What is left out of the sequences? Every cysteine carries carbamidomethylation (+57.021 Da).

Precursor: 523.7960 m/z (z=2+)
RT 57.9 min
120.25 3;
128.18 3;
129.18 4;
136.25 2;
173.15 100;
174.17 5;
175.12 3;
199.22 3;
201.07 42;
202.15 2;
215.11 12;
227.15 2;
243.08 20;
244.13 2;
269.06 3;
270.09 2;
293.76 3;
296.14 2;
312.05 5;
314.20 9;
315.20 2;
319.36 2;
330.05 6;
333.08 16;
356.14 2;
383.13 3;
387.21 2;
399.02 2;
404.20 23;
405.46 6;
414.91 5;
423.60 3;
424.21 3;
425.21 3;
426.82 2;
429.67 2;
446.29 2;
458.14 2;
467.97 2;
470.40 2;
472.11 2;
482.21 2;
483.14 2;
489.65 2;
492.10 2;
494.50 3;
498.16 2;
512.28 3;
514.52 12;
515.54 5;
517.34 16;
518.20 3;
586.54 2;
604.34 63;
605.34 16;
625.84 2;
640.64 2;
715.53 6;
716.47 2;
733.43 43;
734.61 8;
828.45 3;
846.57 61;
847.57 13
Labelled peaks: 175.12 y1, 333.08 y3, 404.20 y4, 517.34 y5, 604.34 y6, 733.43 y7, 846.57 y8, 201.07 b2, 314.20 b3, 387.21 y4-17, 828.45 y8-18, 512.28 b5-18, 173.15 a2, 514.52 precursor-18^2, 518.20 y5 isotope, 605.34 y6 isotope, 734.61 y7 isotope, 847.57 y8 isotope
Putative IDs:
1) SILESLAGTR, secure
Molecular formula: C44H79N13O16 | Share of listed intensity explained: 74% | Bond coverage: 7 of 9 | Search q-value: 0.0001 | Source protein: 6,7-dimethyl-8-ribityllumazine synthase (ribH, A9VYV8) | Location: 17-26 | Species: Methylorubrum extorquens | Observed mass: 1045.577 Da

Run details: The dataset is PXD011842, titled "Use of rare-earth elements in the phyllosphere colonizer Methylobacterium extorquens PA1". The origin of the sample is Methylorubrum extorquens PA1. The sample: strain: PA1; material: bacterial cells; setting: in planta (Arabidopsis thaliana phyllosphere). The peptides come from proteins digested with trypsin. The fragmentation method was HCD, and the measurements were made on Orbitrap Fusion. The fragment scans are low resolution (about ±0.5 m/z).